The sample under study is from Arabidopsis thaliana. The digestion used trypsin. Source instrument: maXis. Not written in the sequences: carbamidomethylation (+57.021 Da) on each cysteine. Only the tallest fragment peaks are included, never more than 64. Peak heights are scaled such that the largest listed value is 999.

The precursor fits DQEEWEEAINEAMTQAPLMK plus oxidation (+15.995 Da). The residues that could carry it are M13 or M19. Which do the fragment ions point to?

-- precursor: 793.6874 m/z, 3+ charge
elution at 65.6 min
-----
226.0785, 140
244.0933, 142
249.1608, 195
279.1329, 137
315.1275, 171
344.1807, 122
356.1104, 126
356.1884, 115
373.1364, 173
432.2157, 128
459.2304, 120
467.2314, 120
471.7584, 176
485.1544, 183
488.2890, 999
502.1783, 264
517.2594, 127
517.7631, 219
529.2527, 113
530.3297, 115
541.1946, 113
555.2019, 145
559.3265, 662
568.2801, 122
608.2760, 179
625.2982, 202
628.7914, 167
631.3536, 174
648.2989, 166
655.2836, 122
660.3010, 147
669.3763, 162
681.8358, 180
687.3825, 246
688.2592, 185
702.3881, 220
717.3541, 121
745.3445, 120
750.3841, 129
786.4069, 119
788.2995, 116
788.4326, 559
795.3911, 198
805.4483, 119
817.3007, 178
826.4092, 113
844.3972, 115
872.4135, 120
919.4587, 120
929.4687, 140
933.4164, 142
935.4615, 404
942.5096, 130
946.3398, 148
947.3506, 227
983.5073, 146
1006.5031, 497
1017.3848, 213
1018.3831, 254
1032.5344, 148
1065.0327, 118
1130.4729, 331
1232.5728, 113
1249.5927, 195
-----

The site that agrees with y4 at 488.2890, y5 at 559.3265 and y7 at 788.4326 is M13 and not M19. The modification resides on M13; written in full, DQEEWEEAINEAM[+15.9949]TQAPLMK.

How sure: firm, 99%
Fragment ions: 226.08 b2-H2O, 244.09 b2, 315.13 internal-NEA, 356.11 b3-NH3, 373.14 b3, 459.23 y8-H2O^2, 485.15 b4-NH3, 488.29 y4, 502.18 b4, 559.33 y5, 568.28 y10^2, 625.30 y11^2, 681.84 y12^2, 687.38 y6, 688.26 b5, 717.35 y13^2, 788.43 y7, 817.30 b6, 935.46 y8, 942.51 y9-CH4SO, 946.34 b7, 1006.50 y9, 1017.38 b8, 1018.38 b8 iso1, 1130.47 b9, 1232.57 y11-NH3, 1249.59 y11